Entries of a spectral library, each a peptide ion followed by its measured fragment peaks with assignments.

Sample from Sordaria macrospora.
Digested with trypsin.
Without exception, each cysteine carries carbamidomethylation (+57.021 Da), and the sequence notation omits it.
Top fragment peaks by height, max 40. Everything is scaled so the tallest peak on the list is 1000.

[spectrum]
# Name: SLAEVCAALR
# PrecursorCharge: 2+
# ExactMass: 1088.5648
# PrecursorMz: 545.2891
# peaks
    84.045=61 [immonium E-18]
    84.081=63
    86.097=607 [immonium L/I]
    87.055=46
    101.071=50
    120.081=81
    127.087=108
    136.076=170
    147.113=41
    155.081=81
    157.133=31
    161.092=46
    173.093=86 [internal AE-28]
    173.128=1000 [a_2]
    175.119=152 [y_1]
    185.165=108
    187.144=256
    189.087=60
    201.088=182 [internal AE]
    201.123=552 [b_2]
    215.139=48
    257.197=148
    272.159=157 [b_3]
    359.238=63 [y_3]
    360.197=118
    401.202=63 [b_4]
    430.277=143 [y_4]
    467.244=80
    523.262=261
    590.308=543 [y_5]
    622.326=58
    675.348=159
    689.377=502 [y_6]
    788.437=139
    800.409=31 [y_7-18]
    818.419=395 [y_7]
    836.427=96
    875.441=59
    889.454=760 [y_8]
    901.520=53
Confidence in the match: almost certain

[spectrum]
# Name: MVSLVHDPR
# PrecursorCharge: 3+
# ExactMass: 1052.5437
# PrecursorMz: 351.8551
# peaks
    74.060=36
    86.097=71 [immonium L/I]
    104.053=293 [immonium M]
    110.071=81 [immonium H]
    158.100=126
    159.113=14
    173.128=93 [internal SL-28]
    175.119=99 [y_1]
    201.123=60 [internal SL]
    203.121=239 [a_2]
    231.116=23 [b_2]
    237.134=18 [internal VH]
    244.163=19
    253.092=192 [internal HD]
    254.161=25 [y_2-18]
    255.146=33 [y_2-17]
    262.632=21 [y_4(2+)]
    272.171=1000 [y_2]
    282.181=52 [internal VSL-18]
    300.191=18 [internal VSL]
    465.244=29 [internal LVHD]
    524.256=65 [y_4]
    552.276=111
    623.328=56 [y_5]
    633.329=15
    651.345=50
    736.404=11 [y_6]
Confidence in the match: almost certain